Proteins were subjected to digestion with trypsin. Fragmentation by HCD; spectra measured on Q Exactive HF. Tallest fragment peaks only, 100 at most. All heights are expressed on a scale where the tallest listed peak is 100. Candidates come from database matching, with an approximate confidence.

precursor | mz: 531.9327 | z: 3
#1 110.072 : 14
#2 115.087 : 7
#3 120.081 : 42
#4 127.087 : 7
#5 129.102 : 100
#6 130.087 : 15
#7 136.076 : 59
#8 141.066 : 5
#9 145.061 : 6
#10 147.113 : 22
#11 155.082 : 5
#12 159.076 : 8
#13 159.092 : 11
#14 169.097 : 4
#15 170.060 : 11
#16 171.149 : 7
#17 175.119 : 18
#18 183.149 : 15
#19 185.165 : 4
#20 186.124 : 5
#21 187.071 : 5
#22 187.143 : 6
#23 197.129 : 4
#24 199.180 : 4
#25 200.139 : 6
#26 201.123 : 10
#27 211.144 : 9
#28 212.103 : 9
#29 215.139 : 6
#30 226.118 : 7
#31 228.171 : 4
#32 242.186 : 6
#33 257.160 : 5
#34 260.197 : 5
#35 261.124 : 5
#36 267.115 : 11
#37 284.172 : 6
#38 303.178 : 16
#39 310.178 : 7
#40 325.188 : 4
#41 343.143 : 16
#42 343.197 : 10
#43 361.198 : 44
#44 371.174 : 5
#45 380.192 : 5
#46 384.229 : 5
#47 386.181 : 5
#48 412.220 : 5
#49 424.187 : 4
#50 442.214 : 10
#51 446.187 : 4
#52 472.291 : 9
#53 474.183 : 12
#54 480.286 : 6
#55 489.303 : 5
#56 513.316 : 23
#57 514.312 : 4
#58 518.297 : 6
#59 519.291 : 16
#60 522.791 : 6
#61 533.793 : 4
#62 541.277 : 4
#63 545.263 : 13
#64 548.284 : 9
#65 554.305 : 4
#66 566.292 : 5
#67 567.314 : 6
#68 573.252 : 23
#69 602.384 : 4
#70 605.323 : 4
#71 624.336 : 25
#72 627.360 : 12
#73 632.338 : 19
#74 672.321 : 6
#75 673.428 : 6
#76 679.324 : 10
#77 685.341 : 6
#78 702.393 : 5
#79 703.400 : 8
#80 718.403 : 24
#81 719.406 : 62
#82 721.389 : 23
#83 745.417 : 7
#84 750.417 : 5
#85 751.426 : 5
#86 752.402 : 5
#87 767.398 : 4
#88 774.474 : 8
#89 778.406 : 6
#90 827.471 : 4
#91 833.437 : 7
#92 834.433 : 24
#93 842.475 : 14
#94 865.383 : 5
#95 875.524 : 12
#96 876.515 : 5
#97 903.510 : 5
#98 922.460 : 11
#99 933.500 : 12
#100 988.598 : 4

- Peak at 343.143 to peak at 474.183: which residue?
  That is a gap of 131.040, so it matches methionine (M) (residue mass 131.040).

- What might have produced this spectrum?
  MPNMVVSGGPGSGLYK
Probability: 99%

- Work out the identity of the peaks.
  129.102 (y(1)-18) | 130.087 (y(1)-17) | 136.076 (immonium Y) | 147.113 (y(1)) | 212.103 (int GGP) | 310.178 (y(2)) | 343.143 (b(3)) | 343.197 (int VVSG) | 361.198 (y(7)^2) | 412.220 (int PGSGL) | 442.214 (int PNMV) | 446.187 (a(4)) | 474.183 (b(4)) | 480.286 (y(4)) | 541.277 (int PNMVV) | 567.314 (y(5)) | 573.252 (b(5)) | 624.336 (y(6)) | 672.321 (b(6)) | 721.389 (y(7)) | 778.406 (y(8)) | 922.460 (y(10))

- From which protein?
  Glycosyl hydrolase (SAMN05192540_1315, A0A1H4LHX1, Maribacter dokdonensis), residues 216 to 231.

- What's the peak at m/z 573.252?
  The signal at m/z 573.252 is annotated b(5): the first 5 residues (MPNMV), charge 1+.

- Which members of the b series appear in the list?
  b3, b4, b5 and b6.